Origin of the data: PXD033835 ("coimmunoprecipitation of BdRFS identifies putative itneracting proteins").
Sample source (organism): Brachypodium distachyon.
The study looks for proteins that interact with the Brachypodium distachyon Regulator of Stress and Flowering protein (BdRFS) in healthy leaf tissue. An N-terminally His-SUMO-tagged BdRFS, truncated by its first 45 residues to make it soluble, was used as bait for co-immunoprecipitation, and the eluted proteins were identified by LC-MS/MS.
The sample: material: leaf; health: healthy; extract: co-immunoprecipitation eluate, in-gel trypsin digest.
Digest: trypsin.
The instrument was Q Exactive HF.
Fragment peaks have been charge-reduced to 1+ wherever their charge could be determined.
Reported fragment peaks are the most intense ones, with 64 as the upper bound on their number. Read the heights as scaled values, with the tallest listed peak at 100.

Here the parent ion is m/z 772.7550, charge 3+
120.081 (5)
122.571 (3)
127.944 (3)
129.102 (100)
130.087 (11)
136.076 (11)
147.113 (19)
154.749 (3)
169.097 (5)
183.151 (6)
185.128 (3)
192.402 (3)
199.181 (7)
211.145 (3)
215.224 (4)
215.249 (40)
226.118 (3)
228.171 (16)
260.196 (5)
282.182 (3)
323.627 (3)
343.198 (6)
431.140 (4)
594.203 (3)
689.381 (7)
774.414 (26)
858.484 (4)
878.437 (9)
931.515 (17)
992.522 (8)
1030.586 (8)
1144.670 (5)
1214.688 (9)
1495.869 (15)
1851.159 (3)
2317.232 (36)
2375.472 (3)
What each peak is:
| m/z | ion |
|---|---|
| 147.113 | y1 +K |
| 260.196 | y2 +L |
| 689.381 | y7 |
| 931.515 | y9 +NK |
| 1030.586 | y10 +V |
| 1214.688 | y12 +AL |
| 1495.869 | y15 +PAI |
| 858.484 | y17^2 +GY |
| 228.171 | b2 +VK |
| 343.198 | b3 +D |
| 129.102 | y1-H2O |
| 130.087 | y1-NH3 |
| 211.145 | b2-NH3 |
| 282.182 | int PAI |
| 431.140 | int DEEG |
| 136.076 | imm. Y |
Sequence: VKDEEGYPAIALVNKATGEALK
Estimated confidence: 90%
Chemical formula: C103H170N26O34 | Mass error: +2.5 ppm | Explained intensity: 57% | Bonds covered: 10 of 21 | Protein: PH domain-containing protein (LOC100824481, I1HC41) | Position in protein: 225-246 | Protein's organism: Brachypodium distachyon | Residues the ladder does not order: V1-K2, G6-Y7, P8-I10, A11-L12, N14-K15, A16-A20